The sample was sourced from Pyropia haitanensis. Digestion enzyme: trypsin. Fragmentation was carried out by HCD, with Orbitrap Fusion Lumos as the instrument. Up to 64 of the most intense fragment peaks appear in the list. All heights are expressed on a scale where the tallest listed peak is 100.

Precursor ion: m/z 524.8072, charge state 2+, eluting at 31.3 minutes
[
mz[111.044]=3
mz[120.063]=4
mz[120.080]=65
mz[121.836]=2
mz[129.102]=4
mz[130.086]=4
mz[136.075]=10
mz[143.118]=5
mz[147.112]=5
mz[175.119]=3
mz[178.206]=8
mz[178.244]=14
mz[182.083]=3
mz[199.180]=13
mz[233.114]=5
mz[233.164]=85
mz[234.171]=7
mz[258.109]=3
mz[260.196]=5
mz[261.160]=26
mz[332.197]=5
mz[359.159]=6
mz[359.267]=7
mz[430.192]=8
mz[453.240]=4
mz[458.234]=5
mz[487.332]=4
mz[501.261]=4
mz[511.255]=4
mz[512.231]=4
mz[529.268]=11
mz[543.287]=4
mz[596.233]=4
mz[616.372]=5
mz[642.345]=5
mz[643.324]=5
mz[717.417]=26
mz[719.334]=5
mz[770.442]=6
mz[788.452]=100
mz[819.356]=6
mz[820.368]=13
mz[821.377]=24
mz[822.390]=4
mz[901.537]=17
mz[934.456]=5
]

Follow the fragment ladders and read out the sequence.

The precursor ion at m/z 524.8072 carries charge 2+, so its neutral mass is 1047.600 Da.

y ions: C-terminus first, starting mass water plus a proton (19.018):
y1 147.112: +128.094 = K
y2 260.196: +113.084 = L/I
y3 359.267: +99.071 = V
y4 487.332: +128.065 = Q
y5 616.372: +129.040 = E
y6 717.417: +101.045 = T
y7 788.452: +71.035 = A
y8 901.537: +113.085 = L/I
End of the y ladder to MH+: 147.07 = F

With a proton (1.007) as the starting point, the b ladder from the N-terminus reads:
b2 261.160: +260.153 = maybe F + L/I; order not shown
b3 332.197: +71.037 = A

FLATEQVLK matches; calculated mass 1047.596 Da. Note that the steps do not separate L from I.

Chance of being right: 99%
Explained peaks: y7 (788.452) | a2 (233.164) | F immonium (120.080) | b2 (261.160) | y6 (717.417) | y8 (901.537) | ATEQ internal (430.192) | y3 (359.267) | y7-H2O (770.442) | TEQ internal (359.159) | b3 (332.197) | y2 (260.196) | y1 (147.112) | y5 (616.372) | y4 (487.332) | y1-H2O (129.102) | y1-NH3 (130.086) | EQ internal (258.109)